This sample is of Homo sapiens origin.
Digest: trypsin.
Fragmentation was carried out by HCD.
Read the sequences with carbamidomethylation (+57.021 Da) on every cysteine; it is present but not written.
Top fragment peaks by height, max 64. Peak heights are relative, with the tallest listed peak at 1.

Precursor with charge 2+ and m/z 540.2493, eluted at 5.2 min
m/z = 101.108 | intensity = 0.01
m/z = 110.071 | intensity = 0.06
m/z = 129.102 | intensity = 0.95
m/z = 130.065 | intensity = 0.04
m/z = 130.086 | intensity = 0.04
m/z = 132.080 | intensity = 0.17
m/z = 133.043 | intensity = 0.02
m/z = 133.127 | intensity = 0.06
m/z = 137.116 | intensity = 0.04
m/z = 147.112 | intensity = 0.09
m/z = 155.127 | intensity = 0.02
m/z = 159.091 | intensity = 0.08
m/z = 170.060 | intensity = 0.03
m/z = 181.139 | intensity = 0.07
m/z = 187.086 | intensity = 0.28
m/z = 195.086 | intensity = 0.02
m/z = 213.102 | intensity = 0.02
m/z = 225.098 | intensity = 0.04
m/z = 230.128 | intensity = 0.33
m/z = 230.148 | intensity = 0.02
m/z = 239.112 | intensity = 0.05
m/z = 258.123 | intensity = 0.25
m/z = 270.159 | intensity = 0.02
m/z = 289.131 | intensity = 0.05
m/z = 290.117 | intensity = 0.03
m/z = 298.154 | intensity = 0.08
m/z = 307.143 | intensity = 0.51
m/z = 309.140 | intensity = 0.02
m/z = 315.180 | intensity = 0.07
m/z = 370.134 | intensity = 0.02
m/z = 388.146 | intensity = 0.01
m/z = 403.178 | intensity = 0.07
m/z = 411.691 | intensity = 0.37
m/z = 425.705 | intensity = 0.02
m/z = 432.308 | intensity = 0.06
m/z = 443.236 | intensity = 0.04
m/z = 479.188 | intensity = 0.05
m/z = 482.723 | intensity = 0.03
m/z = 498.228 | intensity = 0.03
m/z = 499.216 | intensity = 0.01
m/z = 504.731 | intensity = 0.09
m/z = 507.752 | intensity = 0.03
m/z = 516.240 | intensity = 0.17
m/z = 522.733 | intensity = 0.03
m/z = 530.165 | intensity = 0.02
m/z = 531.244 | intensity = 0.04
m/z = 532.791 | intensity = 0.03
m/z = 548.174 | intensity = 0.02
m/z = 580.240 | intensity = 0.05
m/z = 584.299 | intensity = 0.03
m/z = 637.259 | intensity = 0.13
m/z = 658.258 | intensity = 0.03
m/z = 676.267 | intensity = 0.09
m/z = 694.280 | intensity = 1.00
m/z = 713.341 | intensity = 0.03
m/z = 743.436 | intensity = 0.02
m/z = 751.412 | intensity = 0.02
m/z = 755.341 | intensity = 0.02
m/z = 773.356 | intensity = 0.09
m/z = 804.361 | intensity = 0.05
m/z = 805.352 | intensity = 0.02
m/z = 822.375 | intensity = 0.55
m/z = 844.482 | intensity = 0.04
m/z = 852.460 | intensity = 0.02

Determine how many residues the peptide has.
The peptide has 10 residues.

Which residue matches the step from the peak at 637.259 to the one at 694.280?
A gap of 57.021 fits glycine (G), residue mass 57.021.

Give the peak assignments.
147.112 (y1 +K); 307.143 (y2 +C); 479.188 (y4 +GD); 580.240 (y5 +T); 637.259 (y6 +G); 694.280 (y7 +G); 822.375 (y8 +K); 411.691 (y8++); 504.731 (y9++ +W); 258.123 (b2 +AW); 443.236 (b4 +KG); 773.356 (b8); 129.102 (y1-H2O); 130.086 (y1-NH3); 289.131 (y2-H2O); 290.117 (y2-NH3); 676.267 (y7-H2O); 804.361 (y8-H2O); 805.352 (y8-NH3); 403.178 (y8-NH3++); 755.341 (b8-H2O); 230.128 (a2); 531.244 (parent-H2O++); 315.180 (int(WK)); 101.108 (imm K); 133.043 (imm C(cam)); 159.091 (imm W)

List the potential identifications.
#1 AWKGGTGDCK (99%)

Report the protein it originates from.
Branched-chain-amino-acid aminotransferase, cytosolic (BCAT1, P54687), residues 213 to 222.

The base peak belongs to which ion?
m/z 694.280 = y7; the last 7 residues (GGTGDCK), charge 1+.

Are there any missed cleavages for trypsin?
1, located after K3.